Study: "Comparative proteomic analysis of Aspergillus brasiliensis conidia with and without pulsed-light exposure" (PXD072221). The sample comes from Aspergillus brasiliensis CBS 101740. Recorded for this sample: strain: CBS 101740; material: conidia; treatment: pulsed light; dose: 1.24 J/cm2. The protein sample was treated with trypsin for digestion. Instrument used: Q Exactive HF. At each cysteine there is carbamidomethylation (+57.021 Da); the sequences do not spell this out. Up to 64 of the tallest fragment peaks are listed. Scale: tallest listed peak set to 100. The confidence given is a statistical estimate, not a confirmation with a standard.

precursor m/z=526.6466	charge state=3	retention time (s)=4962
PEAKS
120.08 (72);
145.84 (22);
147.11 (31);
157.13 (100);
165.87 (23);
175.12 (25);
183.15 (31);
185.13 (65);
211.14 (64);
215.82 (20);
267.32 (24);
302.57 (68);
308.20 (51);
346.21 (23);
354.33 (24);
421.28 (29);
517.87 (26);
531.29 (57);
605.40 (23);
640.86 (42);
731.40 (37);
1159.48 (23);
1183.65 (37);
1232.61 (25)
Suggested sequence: AILPPILESLANAQK (prob. 99%)
Chemical formula: C72H124N18O21
Error: -0.6 ppm
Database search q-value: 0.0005
Protein's organism: Aspergillus brasiliensis
Neutral mass: 1576.918 Da
Order taken from the database: A1-I2, P5-I6, L7-E8, S9-L10, A11-N12, A13-Q14
Fragment annotation: 147.11 = y(1)+, 157.13 = a(2)+, 183.15 = internal-LP-CO, 185.13 = b(2)+, 211.14 = internal-LP, 308.20 = internal-LPP, 346.21 = y(3)+, 421.28 = internal-ILPP, 531.29 = y(5)+, 605.40 = b(6)+, 640.86 = y(12)++, 731.40 = y(7)+, 1183.65 = y(11)+